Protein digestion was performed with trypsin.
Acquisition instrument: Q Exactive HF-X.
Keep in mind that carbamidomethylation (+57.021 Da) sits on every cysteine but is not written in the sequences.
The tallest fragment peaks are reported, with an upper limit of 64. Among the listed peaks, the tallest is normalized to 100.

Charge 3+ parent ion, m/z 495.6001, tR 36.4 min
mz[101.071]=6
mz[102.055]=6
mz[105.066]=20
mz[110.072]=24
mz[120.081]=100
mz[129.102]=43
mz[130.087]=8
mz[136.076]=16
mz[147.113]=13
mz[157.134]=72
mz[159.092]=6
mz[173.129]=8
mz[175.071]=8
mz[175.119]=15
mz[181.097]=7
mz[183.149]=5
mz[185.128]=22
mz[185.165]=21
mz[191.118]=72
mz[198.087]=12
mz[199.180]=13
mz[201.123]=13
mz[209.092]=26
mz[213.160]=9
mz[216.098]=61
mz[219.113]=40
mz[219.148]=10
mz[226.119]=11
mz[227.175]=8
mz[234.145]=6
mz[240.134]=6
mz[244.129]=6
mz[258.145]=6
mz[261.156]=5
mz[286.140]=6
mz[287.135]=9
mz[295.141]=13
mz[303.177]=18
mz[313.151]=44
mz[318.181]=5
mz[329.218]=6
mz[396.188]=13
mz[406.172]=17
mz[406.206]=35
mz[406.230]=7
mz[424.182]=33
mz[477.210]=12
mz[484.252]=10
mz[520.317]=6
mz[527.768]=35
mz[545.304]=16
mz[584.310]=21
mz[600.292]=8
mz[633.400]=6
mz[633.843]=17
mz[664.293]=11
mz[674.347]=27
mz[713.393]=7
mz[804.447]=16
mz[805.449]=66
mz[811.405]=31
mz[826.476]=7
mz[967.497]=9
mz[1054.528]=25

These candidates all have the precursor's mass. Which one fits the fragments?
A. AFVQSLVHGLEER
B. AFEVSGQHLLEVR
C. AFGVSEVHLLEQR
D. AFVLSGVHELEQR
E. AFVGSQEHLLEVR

Result: D, AFVLSGVHELEQR. Match counts for b and y ions: 5 for A, 3 for B, 5 for C, 15 for D and 5 for E.

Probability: 99%
Peak annotations: 101.07 is immonium Q | 102.06 is immonium E | 110.07 is immonium H | 120.08 is immonium F | 173.13 is int LS-CO | 175.12 is y1+ | 185.17 is int VL-CO | 191.12 is a2+ | 201.12 is int LS | 213.16 is int VL | 219.11 is b2+ | 226.12 is int SGV-H2O | 240.13 is int LSG-H2O | 244.13 is int SGV | 258.15 is int LSG | 303.18 is y2+ | 318.18 is b3+ | 406.21 is y6++ | 406.23 is b8++ | 484.25 is y8++ | 527.77 is y9++ | 545.30 is y4+ | 584.31 is y10++ | 633.84 is y11++ | 674.35 is y5+ | 811.41 is y6+ | 967.50 is y8+ | 1054.53 is y9+